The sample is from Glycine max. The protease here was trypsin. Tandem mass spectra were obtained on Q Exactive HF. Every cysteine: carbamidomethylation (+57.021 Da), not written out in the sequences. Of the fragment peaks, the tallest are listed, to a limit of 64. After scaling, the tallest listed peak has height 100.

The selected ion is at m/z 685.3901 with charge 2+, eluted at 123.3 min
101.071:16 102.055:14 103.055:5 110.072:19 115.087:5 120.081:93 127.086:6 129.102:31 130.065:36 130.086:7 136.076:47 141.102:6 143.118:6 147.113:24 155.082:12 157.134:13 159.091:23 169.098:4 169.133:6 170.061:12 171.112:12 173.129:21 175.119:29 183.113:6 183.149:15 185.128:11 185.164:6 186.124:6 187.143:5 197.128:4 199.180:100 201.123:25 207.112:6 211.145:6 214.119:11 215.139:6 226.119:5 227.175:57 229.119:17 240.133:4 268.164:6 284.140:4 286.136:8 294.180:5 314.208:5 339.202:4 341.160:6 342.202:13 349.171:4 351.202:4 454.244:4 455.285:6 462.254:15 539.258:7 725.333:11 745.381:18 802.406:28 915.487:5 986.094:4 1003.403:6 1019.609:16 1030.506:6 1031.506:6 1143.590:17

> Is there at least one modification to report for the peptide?
No modification to report.

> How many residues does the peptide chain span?
Residue count: 12.

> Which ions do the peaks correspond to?
ion	m/z
y1	147.113
y3	349.171
y4	462.254
y6	745.381
y7	802.406
y8	915.487
y9	1030.506
y10	1143.590
b2	227.175
b4	455.285
y1-H2O	129.102
y1-NH3	130.086
a2	199.180
internal-IGP	268.164
internal-DIG	286.136
internal-GPW	341.160
internal-LLD	342.202
internal-IGPW	454.244
imm. W	159.091
y9 M+1	1031.506

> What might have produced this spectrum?
1) LLLDIGPWLSDK (firm, 99%)

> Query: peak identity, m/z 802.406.
mz=802.406; ion=y7; description=the last 7 residues (GPWLSDK), charge 1+

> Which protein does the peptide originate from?
ATP-dependent 6-phosphofructokinase (LOC100820495, I1LCJ1), residues 398 to 409.

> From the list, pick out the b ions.
b2 and b4.

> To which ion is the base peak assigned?
The ion a2 accounts for m/z 199.180: the first 2 residues (LL), charge 1+, minus CO.